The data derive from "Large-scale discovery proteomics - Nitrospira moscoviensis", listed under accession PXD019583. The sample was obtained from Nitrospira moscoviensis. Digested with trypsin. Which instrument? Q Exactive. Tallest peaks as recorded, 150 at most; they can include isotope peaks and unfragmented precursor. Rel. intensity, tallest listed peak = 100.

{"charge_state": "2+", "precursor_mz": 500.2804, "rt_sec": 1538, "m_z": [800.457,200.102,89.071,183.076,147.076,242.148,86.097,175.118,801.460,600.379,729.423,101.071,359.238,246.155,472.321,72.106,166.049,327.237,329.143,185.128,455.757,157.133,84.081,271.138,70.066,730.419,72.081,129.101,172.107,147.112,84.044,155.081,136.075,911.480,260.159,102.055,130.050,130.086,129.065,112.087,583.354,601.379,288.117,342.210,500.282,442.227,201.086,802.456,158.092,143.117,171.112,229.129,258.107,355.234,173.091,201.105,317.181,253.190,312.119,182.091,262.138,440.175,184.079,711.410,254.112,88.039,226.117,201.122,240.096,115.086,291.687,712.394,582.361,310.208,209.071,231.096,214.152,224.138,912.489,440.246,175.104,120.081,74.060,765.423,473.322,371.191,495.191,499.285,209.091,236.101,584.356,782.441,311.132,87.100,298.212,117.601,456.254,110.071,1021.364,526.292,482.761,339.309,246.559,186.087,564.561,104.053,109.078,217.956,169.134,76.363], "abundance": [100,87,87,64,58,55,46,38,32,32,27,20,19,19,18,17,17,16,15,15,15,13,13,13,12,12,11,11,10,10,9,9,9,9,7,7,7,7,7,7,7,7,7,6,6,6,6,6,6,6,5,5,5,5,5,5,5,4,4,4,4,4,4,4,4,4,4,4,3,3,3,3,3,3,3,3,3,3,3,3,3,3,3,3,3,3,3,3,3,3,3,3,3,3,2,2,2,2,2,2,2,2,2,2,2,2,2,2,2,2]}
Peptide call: AQAEQILAR
Estimated confidence: high
Chemical formula: C42H74N14O14 | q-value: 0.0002 | Taxon: Nitrospira moscoviensis | Precursor neutral mass: 998.546 Da
Annotation: y1 = 175.118 | y2 = 246.155 | y3 = 359.238 | y4 = 472.321 | y5 = 600.379 | y6 = 729.423 | y7 = 800.457 | b2 = 200.102 | b3 = 271.138 | y1-17 = 158.092 | y2-17 = 229.129 | y3-17 = 342.210 | y5-17 = 583.354 | y6-18 = 711.410 | y6-17 = 712.394 | y7-18 = 782.441 | y8-18(2+) = 455.757 | b2-18 = 182.091 | b2-17 = 183.076 | b3-17 = 254.112 | a2 = 172.107 | prec(2+) = 500.282 | internal-LA-28 = 157.133 | internal-AE-28 = 173.091 | internal-LA = 185.128 | internal-AE = 201.086 | internal-QI-28 = 214.152 | internal-EQ-18 = 240.096 | internal-QI = 242.148 | internal-EQ = 258.107 | internal-ILA = 298.212 | internal-QAE-18 = 311.132 | internal-QAE = 329.143 | internal-QIL = 355.234 | internal-EQI = 371.191 | internal-AEQI = 442.227 | E-18 immonium = 84.044 | L/I immonium = 86.097 | Q immonium = 101.071 | E immonium = 102.055 | R-17 immonium = 112.087 | L/I immonium 13C = 87.100 | b2-17 13C = 184.079 | b2 13C = 201.105 | y8-18(2+) 13C = 456.254 | y4 13C = 473.322 | y5-17 13C = 584.356 | y5 13C = 601.379 | y7 13C = 801.460 | y7 13C2 = 802.456